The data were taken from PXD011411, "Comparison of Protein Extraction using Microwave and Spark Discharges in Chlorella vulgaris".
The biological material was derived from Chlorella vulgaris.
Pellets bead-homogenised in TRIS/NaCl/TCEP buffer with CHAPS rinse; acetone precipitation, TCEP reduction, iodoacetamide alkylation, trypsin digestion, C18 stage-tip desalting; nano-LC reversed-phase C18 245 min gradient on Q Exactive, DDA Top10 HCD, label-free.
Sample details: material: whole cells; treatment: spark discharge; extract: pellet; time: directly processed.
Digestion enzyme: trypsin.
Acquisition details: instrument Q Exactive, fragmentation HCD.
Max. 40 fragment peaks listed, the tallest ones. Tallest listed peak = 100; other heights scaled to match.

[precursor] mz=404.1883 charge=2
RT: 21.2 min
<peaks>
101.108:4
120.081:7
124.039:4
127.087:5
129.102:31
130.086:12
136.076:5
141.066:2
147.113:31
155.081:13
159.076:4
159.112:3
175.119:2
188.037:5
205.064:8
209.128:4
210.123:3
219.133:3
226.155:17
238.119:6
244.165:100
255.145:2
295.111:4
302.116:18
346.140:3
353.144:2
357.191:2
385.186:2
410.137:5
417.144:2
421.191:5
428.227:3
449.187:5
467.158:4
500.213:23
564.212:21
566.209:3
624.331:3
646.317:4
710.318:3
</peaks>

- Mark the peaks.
  147.113  y1 +K
244.165  y2 +P
710.318  y6
155.081  b2 +PG
302.116  b3 +M(ox)
449.187  b4 +F
564.212  b5 +D
129.102  y1-H2O
130.086  y1-NH3
226.155  y2-H2O
646.317  y6-CH4SO
238.119  b3-CH4SO
385.186  b4-CH4SO
500.213  b5-CH4SO
127.087  a2
421.191  a4
205.064  internal GM(ox)
295.111  internal M(ox)F
410.137  internal M(ox)FD
467.158  internal GM(ox)FD
101.108  immonium K
120.081  immonium F

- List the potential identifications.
  PGM(ox)FDPK
Conf.: 99%
Lower-ranked matches: none found

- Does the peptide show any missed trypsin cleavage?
  No.

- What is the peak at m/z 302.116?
  The peak at m/z 302.116 is b3: the first 3 residues (PGM), charge 1+.